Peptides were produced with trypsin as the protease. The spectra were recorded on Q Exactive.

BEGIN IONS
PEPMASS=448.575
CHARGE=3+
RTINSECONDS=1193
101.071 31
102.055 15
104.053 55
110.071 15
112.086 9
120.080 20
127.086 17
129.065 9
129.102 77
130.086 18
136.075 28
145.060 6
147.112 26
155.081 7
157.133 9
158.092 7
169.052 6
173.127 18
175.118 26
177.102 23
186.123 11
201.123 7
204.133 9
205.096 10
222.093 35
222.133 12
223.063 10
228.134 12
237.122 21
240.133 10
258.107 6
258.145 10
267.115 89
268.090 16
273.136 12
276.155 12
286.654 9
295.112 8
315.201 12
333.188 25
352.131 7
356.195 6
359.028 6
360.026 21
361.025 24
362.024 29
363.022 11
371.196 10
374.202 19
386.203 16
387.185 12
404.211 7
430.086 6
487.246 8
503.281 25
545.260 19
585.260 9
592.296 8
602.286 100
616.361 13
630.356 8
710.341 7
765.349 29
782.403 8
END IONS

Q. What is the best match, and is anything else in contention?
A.
1) SGKTPEQIVQEK | very high, 99%

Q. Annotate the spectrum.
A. y1 = 147.112, y2 = 276.155, y3 = 404.211, y4 = 503.281, y5 = 616.361, b2 = 145.060, b4 = 374.202, y1-18 = 129.102, y1-17 = 130.086, y2-18 = 258.145, y3-18 = 386.203, y3-17 = 387.185, b4-18 = 356.195, b7-18 = 710.341, Imm-Q = 101.071, Imm-E = 102.055

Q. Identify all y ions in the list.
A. y1, y2, y3, y4 and y5.

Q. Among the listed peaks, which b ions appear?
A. b2 and b4.